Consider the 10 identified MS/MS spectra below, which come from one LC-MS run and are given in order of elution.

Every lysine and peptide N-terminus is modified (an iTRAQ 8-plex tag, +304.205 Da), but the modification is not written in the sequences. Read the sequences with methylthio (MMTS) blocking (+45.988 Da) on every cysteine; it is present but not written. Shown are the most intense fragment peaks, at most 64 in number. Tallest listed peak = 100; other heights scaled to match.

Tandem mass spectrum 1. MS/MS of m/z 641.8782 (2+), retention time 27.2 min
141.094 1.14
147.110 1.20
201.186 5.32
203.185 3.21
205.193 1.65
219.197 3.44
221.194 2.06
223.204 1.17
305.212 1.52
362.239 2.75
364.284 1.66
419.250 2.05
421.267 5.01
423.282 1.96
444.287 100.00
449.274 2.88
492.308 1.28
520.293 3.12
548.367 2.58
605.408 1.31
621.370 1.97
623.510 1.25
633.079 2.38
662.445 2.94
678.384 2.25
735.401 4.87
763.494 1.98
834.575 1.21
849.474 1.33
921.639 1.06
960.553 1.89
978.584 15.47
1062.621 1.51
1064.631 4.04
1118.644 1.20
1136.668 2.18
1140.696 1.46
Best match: GSATGGPK, fairly high
Theoretical neutral mass: 1281.7502 Da
Precursor mass error: -6.5 ppm
Precursor neutral mass: 1281.742 Da
Order taken from the database: P7-K8
Fragment ions: 305.212: cleaved tag, 362.239: b1, 421.267: a2, 449.274: b2, 492.308: a3, 520.293: b3, 548.367: y2, 605.408: y3, 621.370: b4, 662.445: y4, 678.384: b5, 735.401: b6, 763.494: y5

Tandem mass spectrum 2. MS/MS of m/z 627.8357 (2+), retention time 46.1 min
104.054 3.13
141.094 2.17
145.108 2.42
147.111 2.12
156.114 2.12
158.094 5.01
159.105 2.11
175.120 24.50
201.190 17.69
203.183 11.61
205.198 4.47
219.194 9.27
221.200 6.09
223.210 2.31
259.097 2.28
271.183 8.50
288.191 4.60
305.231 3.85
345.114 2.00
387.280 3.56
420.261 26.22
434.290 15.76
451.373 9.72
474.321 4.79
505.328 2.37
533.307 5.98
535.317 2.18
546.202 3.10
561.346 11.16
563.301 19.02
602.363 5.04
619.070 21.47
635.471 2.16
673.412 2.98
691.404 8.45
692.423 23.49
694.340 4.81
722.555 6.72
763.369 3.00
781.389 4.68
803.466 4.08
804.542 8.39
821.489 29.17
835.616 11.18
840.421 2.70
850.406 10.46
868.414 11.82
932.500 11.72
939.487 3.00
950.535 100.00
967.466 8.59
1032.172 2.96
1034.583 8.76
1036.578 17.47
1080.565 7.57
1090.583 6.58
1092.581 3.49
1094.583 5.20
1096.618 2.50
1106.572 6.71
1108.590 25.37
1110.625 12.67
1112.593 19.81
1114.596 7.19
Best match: EEMSSVLR, high
Theoretical neutral mass: 1253.6592 Da
Precursor mass error: -1.9 ppm
Precursor neutral mass: 1253.657 Da
Order taken from the database: E1-E2
Fragment ions: 104.054: imm. M, 158.094: y1-17, 175.120: y1, 271.183: y2-17, 387.280: y3, 474.321: y4, 535.317: a2, 561.346: y5, 563.301: b2, 694.340: b3, 763.369: b4-18, 781.389: b4, 840.421: a5, 850.406: b5-18, 868.414: b5, 939.487: a6, 967.466: b6, 1080.565: b7

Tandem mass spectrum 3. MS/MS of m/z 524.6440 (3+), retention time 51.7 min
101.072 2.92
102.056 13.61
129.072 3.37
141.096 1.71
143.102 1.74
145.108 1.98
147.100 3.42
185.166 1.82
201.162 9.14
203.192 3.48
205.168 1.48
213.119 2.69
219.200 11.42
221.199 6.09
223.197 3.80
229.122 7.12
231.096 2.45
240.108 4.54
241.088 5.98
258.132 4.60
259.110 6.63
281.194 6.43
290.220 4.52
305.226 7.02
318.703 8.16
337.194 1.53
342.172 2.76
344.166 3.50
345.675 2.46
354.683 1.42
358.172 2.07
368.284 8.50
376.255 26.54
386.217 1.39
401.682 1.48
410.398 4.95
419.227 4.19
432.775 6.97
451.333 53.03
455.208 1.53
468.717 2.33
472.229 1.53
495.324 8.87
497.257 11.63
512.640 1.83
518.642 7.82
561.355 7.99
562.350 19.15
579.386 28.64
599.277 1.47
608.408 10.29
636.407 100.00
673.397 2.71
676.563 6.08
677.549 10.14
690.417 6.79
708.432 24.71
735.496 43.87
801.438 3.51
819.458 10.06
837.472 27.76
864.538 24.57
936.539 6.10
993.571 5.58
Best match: AFLVEEQK, high
Theoretical neutral mass: 1570.9180 Da
Precursor mass error: -5.0 ppm
Precursor neutral mass: 1570.910 Da
Order taken from the database: F2-L3
Fragment ions: 101.072: imm. Q, 102.056: imm. E, 229.122: internal-VE, 358.172: internal-VEE, 376.255: b1, 419.227: y4^2+, 451.333: y1, 495.324: a2, 518.642: precursor-18^3+, 562.350: y2-17, 579.386: y2, 608.408: a3, 636.407: b3, 690.417: y3-18, 708.432: y3, 735.496: b4, 819.458: y4-18, 837.472: y4, 864.538: b5, 936.539: y5, 993.571: b6

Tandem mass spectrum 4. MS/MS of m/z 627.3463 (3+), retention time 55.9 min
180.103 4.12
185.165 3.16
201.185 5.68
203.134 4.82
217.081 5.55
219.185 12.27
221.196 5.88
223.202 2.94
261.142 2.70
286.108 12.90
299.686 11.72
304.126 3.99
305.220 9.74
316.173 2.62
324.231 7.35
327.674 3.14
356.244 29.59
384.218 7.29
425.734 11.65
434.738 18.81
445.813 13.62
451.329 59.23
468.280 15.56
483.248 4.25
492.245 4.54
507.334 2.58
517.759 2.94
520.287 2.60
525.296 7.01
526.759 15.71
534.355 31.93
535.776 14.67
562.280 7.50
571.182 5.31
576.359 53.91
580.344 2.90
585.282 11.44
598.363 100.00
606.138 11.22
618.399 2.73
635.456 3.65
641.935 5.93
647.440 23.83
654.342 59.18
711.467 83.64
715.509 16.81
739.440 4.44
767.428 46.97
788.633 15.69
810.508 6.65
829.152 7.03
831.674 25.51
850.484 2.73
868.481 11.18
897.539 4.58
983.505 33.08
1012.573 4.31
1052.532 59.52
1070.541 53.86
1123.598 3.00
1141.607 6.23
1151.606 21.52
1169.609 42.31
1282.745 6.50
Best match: YGEITDSVIM[Oxidation]K, high
Theoretical neutral mass: 1879.0222 Da
Precursor mass error: -2.7 ppm
Precursor neutral mass: 1879.017 Da
Order taken from the database: none
Fragment ions: 217.081: internal-TD, 299.686: y2^2+, 305.220: cleaved tag, 451.329: y1, 468.280: b1, 525.296: b2, 534.355: y2-64, 580.344: y2-18, 598.363: y2, 647.440: y3-64, 654.342: b3, 739.440: a4, 767.428: b4, 810.508: y4, 850.484: b5-18, 868.481: b5, 897.539: y5, 983.505: b6, 1012.573: y6, 1052.532: b7-18, 1070.541: b7, 1141.607: a8, 1151.606: b8-18, 1169.609: b8

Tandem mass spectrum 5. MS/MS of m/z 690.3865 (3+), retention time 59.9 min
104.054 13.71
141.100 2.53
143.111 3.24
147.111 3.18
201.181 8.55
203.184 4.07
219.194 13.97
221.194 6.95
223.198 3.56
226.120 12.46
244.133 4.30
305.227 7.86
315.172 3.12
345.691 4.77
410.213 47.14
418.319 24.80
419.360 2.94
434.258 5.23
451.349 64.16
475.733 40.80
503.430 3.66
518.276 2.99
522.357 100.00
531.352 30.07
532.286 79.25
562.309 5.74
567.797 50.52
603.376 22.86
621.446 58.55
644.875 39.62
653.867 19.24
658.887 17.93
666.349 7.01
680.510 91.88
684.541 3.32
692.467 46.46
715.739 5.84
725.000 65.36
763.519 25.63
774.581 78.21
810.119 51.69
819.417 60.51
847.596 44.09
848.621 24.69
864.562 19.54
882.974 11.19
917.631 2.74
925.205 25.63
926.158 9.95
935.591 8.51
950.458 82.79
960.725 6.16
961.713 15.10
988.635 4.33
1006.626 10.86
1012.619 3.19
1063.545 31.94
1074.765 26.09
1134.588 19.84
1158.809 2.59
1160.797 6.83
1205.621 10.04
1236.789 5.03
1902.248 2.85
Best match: EGAQEMIAATAAVAK, high
Theoretical neutral mass: 2068.1448 Da
Precursor mass error: -3.4 ppm
Precursor neutral mass: 2068.138 Da
Order taken from the database: G2-A3, Q4-E5, T10-A11, A12-V13, A14-K15
Fragment ions: 104.054: imm. M, 226.120: internal-AAT-18, 244.133: internal-AAT, 315.172: internal-AATA, 434.258: b1, 522.357: y2, 562.309: b3, 692.467: y4, 819.417: b5, 864.562: y6, 935.591: y7, 950.458: b6, 1006.626: y8, 1063.545: b7, 1134.588: b8, 1205.621: b9

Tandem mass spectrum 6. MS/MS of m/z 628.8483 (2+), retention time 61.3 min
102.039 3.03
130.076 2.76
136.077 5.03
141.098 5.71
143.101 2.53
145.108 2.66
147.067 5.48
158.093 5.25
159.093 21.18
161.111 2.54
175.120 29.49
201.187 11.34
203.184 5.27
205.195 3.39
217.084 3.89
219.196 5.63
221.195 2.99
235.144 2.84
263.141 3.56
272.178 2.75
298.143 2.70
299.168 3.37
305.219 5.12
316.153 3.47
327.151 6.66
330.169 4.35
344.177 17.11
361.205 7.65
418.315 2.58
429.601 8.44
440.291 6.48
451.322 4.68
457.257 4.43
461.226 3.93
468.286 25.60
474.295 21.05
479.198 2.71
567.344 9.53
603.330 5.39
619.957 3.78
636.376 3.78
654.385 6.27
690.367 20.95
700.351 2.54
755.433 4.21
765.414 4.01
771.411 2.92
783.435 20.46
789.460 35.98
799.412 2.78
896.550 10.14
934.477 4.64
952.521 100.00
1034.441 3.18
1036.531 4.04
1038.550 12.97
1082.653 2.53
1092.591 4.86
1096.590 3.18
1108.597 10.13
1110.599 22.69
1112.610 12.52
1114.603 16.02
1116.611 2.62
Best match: YVSELWR, high
Theoretical neutral mass: 1255.6868 Da
Precursor mass error: -3.8 ppm
Precursor neutral mass: 1255.682 Da
Order taken from the database: none
Fragment ions: 136.077: imm. Y, 158.093: y1-17, 159.093: imm. W, 175.120: y1, 298.143: internal-VSE-18, 305.219: cleaved tag, 316.153: internal-VSE, 330.169: internal-SEL, 344.177: y2-17, 361.205: y2, 440.291: a1, 457.257: y3-17, 468.286: b1, 474.295: y3, 567.344: b2, 603.330: y4, 636.376: b3-18, 654.385: b3, 690.367: y5, 755.433: a4, 765.414: b4-18, 771.411: y6-18, 783.435: b4, 789.460: y6, 896.550: b5

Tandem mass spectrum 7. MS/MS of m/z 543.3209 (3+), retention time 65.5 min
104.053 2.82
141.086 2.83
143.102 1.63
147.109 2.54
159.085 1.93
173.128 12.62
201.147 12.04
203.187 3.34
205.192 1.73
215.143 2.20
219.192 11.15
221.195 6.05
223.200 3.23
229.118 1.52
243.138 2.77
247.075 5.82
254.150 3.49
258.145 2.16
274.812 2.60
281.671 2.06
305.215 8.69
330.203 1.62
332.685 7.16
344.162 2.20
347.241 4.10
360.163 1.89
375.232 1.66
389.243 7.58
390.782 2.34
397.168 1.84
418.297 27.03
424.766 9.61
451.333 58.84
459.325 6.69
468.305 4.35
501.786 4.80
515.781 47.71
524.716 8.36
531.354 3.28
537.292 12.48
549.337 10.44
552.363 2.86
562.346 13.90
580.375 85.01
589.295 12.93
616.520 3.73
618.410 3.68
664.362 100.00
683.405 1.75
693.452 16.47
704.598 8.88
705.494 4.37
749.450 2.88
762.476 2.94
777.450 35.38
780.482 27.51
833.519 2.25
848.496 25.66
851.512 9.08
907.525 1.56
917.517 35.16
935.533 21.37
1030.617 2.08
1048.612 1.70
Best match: IMDIASLEK, high
Theoretical neutral mass: 1626.9476 Da
Precursor mass error: -4.1 ppm
Precursor neutral mass: 1626.941 Da
Order taken from the database: none
Fragment ions: 104.053: imm. M, 215.143: internal-LE-28, 229.118: internal-DI, 243.138: internal-LE, 247.075: internal-MD, 281.671: y2-18^2+, 305.215: cleaved tag, 347.241: y3^2+, 360.163: internal-MDI, 418.297: b1, 451.333: y1, 549.337: b2, 562.346: y2-18, 580.375: y2, 664.362: b3, 693.452: y3, 749.450: a4, 762.476: y4-18, 777.450: b4, 780.482: y4, 833.519: y5-18, 848.496: b5, 851.512: y5, 907.525: a6, 917.517: b6-18, 935.533: b6, 1030.617: b7-18, 1048.612: b7

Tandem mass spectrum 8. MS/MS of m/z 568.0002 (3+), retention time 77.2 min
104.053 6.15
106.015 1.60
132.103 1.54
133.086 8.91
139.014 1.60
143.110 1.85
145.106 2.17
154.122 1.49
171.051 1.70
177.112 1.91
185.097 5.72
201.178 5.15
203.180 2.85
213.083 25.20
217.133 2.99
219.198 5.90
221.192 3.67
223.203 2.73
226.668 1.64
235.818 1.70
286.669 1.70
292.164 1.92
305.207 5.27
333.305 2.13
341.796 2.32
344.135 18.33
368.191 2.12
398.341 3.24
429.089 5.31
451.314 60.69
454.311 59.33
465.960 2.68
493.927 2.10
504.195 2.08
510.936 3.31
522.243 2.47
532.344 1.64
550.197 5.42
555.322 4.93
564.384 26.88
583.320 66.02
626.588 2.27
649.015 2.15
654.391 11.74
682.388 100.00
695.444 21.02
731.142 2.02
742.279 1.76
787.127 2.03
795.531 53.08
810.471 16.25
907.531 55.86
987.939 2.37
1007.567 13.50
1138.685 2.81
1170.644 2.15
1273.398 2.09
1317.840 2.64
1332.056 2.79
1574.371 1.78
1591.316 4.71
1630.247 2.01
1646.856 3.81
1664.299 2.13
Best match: FMVIPDMLK, high
Theoretical neutral mass: 1700.9819 Da
Precursor mass error: -1.8 ppm
Precursor neutral mass: 1700.979 Da
Order taken from the database: F1-M2
Fragment ions: 104.053: imm. M, 213.083: internal-PD, 451.314: y1, 555.322: a2, 564.384: y2, 583.320: b2, 654.391: a3, 682.388: b3, 695.444: y3, 810.471: y4, 907.531: y5, 1007.567: b6

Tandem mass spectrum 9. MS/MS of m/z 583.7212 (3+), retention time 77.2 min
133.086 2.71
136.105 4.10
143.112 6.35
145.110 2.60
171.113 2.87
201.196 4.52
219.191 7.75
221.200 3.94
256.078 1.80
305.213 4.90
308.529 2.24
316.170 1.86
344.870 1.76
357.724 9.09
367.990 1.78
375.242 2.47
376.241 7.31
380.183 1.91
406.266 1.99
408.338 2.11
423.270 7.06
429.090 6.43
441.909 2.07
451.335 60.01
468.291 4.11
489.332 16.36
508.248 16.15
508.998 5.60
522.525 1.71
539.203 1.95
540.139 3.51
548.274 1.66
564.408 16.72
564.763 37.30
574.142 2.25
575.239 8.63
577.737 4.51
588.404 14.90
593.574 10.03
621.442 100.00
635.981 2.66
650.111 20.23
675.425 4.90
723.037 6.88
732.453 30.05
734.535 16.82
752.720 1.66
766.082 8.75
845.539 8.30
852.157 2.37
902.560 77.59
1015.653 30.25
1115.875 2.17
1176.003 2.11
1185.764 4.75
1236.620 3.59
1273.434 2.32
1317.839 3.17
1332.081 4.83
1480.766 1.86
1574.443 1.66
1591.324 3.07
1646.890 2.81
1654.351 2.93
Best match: AIVSGLGLLGIK, high
Theoretical neutral mass: 1748.1385 Da
Precursor mass error: +1.9 ppm
Precursor neutral mass: 1748.142 Da
Order taken from the database: none
Fragment ions: 171.113: internal-GL, 305.213: cleaved tag, 376.241: b1, 451.335: y1, 489.332: b2, 564.408: y2, 577.737: precursor-18^3+, 588.404: b3, 621.442: y3, 675.425: b4, 732.453: b5, 734.535: y4, 845.539: b6, 902.560: b7, 1015.653: b8, 1185.764: b10

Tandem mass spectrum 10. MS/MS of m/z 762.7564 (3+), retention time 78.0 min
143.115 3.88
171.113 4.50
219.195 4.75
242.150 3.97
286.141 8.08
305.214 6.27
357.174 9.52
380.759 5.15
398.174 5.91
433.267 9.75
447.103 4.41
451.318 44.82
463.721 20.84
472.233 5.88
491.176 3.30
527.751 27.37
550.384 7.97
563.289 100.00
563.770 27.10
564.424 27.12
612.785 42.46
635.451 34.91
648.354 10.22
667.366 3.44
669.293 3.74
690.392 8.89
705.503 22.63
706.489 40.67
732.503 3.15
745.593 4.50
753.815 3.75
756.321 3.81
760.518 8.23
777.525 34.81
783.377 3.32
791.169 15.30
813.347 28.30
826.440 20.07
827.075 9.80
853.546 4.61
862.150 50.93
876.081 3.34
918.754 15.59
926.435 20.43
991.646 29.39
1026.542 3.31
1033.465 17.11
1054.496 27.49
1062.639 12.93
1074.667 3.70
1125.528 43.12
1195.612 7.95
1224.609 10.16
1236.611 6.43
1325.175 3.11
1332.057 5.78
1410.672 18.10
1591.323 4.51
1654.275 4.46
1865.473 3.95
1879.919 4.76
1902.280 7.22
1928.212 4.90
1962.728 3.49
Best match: QCSSGLQAVADVAAAIK, fairly high
Theoretical neutral mass: 2285.2333 Da
Precursor mass error: +6.2 ppm
Precursor neutral mass: 2285.247 Da
Order taken from the database: C2-S3
Fragment ions: 143.115: internal-GL-28, 171.113: internal-GL, 242.150: internal-LQ, 286.141: internal-VAD, 305.214: cleaved tag, 357.174: internal-AVAD, 380.759: y5-17^2+, 433.267: b1, 451.318: y1, 564.424: y2, 635.451: y3, 669.293: b3, 706.489: y4, 756.321: b4, 777.525: y5, 813.347: b5, 926.435: b6, 991.646: y7, 1054.496: b7, 1062.639: y8, 1125.528: b8, 1224.609: b9, 1410.672: b11

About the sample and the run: The sample material stems from Vitis vinifera. The study examines how RNAi knockdown of the grape ASR gene VvMSA affects the nuclear proteome of embryogenic cells. Nuclear proteins from wild-type and VvMSA-RNAi cells, four biological replicates each, were split into three sequential extraction fractions. Each fraction set was compared by iTRAQ 8-plex after SCX peptide fractionation. Sample details: strain: 41B embryogenic cell line; material: nuclei of embryogenic suspension cells; medium: half-strength MS medium with glycerol, maltose and naphthoxyacetic acid; extract: NaCl fraction (nucleosolic proteins); itraq mix: wild type (4 channels) and VvMSA-RNAi (4 channels). Proteolysis was carried out with trypsin. The instrument in this experiment was LTQ Orbitrap Velos.